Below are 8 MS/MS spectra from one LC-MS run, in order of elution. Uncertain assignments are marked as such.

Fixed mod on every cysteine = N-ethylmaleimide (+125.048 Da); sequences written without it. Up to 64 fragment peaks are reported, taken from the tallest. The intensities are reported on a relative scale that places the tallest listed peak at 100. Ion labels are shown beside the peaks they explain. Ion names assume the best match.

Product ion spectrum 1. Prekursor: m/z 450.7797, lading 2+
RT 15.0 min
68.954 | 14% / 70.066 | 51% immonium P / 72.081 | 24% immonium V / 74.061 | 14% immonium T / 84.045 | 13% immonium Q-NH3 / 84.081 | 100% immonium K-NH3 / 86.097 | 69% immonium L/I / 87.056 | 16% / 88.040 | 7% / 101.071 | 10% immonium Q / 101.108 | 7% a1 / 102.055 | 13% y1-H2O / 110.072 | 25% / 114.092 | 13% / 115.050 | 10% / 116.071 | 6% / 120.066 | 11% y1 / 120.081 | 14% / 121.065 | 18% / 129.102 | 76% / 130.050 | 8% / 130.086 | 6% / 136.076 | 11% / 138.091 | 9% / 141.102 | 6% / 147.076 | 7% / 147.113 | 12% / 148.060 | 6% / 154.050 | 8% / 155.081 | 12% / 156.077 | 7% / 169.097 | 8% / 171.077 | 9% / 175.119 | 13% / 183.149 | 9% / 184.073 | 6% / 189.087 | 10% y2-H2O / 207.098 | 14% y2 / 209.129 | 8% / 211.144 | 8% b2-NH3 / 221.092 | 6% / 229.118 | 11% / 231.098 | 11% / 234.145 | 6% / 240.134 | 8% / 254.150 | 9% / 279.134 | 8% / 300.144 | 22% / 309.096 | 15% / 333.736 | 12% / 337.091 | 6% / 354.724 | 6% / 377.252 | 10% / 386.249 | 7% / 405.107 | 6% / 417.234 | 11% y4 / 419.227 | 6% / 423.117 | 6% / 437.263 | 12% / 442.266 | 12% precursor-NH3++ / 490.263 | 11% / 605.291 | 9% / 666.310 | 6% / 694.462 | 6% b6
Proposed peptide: KVQKPIST
Probability correct: 30%

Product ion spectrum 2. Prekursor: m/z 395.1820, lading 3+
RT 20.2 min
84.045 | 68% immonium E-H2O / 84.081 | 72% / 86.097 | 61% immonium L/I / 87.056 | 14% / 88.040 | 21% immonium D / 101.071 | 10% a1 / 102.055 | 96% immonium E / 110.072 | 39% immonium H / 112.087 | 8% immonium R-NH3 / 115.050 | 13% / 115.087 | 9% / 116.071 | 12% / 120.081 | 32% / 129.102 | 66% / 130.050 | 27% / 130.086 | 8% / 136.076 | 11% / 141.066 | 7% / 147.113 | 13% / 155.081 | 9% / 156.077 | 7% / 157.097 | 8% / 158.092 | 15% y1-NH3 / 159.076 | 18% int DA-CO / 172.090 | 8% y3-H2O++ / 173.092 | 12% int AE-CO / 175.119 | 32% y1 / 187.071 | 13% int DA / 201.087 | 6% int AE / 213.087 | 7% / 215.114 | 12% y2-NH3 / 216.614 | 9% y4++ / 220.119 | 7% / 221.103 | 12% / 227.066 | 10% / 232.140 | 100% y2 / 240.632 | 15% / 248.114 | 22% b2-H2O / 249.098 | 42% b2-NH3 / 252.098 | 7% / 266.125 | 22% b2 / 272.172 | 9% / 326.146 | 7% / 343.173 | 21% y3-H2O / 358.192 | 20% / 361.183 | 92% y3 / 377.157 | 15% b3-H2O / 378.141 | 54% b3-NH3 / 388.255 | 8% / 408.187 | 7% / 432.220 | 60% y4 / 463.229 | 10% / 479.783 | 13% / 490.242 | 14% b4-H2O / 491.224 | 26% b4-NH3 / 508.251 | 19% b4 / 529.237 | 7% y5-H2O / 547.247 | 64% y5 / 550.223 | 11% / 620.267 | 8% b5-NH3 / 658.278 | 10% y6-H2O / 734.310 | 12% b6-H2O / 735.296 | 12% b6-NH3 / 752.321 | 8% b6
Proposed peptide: QHELEDAEGR
Probability correct: 99%
Monoisotopic mass: 1182.5265 Da
Bonds covered: 7 of 9
Source protein: Paramyosin (unc-15, P10567)
Taxon: Caenorhabditis elegans

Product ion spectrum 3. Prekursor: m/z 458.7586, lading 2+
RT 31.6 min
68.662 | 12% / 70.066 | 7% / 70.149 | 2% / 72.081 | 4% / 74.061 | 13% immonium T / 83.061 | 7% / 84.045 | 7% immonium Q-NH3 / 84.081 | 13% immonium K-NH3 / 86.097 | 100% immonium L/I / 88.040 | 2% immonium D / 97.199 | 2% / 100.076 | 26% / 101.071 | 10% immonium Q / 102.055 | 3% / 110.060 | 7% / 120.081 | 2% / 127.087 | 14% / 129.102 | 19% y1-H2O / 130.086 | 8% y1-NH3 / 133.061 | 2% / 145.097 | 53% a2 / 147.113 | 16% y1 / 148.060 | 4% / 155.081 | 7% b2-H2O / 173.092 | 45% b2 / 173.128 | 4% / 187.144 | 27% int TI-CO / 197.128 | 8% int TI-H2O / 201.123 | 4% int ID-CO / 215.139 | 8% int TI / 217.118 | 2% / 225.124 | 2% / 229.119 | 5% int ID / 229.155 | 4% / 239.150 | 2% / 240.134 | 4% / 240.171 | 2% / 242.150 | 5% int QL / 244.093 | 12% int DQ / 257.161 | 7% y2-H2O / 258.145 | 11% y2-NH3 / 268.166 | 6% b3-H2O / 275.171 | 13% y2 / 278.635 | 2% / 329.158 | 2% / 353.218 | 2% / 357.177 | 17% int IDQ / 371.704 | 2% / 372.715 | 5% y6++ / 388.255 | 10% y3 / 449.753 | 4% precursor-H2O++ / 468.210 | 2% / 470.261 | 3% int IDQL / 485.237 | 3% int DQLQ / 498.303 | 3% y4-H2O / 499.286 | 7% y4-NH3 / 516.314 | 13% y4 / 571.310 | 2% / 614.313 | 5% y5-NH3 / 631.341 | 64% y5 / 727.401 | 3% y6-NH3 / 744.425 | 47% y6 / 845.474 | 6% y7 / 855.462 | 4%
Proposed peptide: ATIDQLQK
Probability correct: 99%
Monoisotopic mass: 915.5025 Da
Bonds covered: 7 of 7
Source protein: Paramyosin (unc-15, P10567)
Taxon: Caenorhabditis elegans

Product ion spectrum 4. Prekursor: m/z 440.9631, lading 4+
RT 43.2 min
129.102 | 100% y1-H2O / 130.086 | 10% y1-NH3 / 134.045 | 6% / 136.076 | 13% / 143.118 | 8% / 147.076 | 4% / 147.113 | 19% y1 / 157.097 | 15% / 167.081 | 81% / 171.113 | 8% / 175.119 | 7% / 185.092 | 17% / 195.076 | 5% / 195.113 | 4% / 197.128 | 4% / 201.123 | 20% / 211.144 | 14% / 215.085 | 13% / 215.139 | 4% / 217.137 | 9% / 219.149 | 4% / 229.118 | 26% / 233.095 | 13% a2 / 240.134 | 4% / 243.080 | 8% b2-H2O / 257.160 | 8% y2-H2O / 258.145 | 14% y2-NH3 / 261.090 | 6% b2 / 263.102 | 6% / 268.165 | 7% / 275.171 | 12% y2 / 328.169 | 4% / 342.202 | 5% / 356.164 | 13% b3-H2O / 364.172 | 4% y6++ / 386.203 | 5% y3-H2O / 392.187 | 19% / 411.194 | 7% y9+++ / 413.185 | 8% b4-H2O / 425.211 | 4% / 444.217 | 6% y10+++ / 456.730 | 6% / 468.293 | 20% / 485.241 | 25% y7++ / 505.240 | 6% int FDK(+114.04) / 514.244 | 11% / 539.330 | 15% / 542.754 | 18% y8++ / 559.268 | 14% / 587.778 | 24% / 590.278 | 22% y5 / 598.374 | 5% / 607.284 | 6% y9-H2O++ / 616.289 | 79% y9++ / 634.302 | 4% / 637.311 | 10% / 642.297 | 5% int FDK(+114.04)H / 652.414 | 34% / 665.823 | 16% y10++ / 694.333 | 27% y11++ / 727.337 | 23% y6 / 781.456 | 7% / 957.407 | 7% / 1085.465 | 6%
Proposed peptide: EMLGVFDK(+114.04)HGEEQK
Probability correct: 99%
Monoisotopic mass: 1759.8199 Da
Bonds covered: 10 of 13
Source protein: glutathione transferase (gst-24, Q93694)
Taxon: Caenorhabditis elegans

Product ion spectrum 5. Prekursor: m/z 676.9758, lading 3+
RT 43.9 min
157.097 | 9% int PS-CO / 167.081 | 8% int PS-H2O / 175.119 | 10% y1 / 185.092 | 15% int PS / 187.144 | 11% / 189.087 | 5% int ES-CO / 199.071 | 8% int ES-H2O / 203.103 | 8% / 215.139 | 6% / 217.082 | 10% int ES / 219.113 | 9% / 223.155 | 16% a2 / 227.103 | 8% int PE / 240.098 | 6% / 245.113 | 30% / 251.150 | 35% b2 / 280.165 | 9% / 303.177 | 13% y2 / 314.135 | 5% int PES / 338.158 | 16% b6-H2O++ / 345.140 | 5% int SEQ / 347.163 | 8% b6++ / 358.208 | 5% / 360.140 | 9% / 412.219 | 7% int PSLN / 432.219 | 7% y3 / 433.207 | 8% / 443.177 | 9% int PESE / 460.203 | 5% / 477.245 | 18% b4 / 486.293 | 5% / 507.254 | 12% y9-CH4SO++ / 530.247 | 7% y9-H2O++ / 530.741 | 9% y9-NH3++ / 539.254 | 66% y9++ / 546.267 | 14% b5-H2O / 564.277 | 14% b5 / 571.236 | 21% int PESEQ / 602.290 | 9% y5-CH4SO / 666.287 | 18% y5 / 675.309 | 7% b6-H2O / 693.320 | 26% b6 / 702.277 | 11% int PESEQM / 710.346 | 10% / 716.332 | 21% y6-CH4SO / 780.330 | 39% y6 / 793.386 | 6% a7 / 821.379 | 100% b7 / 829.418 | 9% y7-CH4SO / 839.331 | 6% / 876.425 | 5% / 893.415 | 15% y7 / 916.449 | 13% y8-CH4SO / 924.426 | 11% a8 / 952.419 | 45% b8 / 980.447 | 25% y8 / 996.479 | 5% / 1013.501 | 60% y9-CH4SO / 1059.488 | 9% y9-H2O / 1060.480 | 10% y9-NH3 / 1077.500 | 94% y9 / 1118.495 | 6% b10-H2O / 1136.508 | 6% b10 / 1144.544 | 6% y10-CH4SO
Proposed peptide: HLPESEQMPSLNSM(+15.99)EQR
Probability correct: 99%
Monoisotopic mass: 2027.9041 Da
Bonds covered: 13 of 16
Source protein: Vitellogenin-2 (vit-2, P05690)
Taxon: Caenorhabditis elegans

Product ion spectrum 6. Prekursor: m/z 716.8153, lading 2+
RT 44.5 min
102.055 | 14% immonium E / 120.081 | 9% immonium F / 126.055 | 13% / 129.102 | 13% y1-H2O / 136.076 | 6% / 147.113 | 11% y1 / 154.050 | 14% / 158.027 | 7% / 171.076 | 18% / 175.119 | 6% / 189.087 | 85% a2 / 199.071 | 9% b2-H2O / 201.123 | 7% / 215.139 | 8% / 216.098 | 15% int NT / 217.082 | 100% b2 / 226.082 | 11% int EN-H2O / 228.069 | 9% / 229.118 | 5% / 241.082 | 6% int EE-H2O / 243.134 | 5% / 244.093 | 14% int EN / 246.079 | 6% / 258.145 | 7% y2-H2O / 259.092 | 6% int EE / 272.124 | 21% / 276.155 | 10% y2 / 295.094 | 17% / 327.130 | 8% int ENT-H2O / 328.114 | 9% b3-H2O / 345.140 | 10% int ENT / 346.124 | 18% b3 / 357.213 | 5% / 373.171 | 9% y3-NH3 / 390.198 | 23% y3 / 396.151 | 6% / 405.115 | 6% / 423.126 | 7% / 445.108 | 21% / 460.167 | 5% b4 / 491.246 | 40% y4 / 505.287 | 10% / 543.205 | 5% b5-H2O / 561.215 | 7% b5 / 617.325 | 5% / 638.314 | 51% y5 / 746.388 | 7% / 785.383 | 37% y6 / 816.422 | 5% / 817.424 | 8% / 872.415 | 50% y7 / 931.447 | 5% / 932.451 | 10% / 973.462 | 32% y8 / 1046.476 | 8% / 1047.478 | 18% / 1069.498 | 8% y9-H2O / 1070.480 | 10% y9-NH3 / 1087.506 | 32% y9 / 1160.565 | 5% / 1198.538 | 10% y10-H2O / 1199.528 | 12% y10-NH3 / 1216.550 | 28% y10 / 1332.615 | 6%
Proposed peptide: SEENTSFFTNEK
Probability correct: 99%
Monoisotopic mass: 1431.6154 Da
Bonds covered: 10 of 11

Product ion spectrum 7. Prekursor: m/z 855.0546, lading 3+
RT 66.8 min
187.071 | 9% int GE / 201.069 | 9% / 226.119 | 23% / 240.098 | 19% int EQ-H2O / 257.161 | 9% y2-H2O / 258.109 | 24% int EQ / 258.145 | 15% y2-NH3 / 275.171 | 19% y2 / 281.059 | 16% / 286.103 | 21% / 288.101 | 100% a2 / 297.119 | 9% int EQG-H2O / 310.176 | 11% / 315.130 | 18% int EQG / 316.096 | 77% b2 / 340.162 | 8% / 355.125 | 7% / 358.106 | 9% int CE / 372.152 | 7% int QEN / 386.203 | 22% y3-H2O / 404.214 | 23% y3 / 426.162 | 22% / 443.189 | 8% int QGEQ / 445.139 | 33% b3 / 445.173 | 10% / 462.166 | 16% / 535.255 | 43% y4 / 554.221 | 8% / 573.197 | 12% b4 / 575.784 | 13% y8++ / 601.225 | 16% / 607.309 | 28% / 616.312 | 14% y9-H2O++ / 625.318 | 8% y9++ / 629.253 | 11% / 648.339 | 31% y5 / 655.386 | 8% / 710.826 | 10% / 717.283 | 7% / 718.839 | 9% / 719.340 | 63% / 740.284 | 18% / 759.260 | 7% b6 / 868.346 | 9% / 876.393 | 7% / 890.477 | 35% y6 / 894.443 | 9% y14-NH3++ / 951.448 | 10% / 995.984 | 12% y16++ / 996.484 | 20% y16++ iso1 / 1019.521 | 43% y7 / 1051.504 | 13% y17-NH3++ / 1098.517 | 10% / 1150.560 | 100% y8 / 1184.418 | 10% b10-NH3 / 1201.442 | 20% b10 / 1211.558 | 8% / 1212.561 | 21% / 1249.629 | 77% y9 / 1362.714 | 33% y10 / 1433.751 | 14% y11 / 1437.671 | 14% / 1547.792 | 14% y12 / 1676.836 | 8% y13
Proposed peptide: SCEQGEQENALVMEK(+114.04)LMEQK
Probability correct: 99%
Monoisotopic mass: 2562.1400 Da
Bonds covered: 16 of 19
Source protein: Kinesin-like protein (zen-4, Q8MQ03)
Taxon: Caenorhabditis elegans

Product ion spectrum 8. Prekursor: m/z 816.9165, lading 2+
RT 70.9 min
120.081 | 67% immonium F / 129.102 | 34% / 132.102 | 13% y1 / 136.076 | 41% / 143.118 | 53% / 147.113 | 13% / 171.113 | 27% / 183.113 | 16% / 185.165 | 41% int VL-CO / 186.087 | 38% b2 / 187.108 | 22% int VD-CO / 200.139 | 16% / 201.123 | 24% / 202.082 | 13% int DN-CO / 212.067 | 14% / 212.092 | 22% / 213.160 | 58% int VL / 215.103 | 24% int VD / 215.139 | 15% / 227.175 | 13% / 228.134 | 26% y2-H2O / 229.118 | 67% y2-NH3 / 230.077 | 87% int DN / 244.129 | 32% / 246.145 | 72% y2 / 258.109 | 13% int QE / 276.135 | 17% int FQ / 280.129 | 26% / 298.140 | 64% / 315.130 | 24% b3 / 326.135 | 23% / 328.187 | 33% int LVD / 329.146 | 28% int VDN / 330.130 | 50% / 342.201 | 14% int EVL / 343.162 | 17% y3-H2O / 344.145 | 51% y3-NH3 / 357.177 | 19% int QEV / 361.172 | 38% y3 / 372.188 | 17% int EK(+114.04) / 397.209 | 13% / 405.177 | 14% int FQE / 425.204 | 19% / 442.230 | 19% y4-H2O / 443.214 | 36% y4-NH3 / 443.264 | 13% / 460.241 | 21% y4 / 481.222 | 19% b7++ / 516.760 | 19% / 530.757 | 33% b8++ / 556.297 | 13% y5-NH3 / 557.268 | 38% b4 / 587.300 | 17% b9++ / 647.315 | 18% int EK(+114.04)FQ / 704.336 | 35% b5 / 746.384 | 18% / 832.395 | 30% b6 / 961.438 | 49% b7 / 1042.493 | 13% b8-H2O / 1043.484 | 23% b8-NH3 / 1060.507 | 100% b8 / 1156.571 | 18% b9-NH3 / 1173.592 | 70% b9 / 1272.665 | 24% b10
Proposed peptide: ANEK(+114.04)FQEVLVDNL
Probability correct: 99%
Monoisotopic mass: 1631.8155 Da
Bonds covered: 11 of 12
Source protein: Protein LSM14 homolog car-1 (car-1, Q9XW17)
Taxon: Caenorhabditis elegans

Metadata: This one is from Caenorhabditis elegans. Sample details: material: whole worms; genotype: wild type; time: day 5 of adulthood; extract: diGly (K-ε-GG) peptide enrichment; treatment: vector RNAi (control). Proteins were subjected to digestion with trypsin. Instrument and fragmentation method: Q Exactive HF, HCD.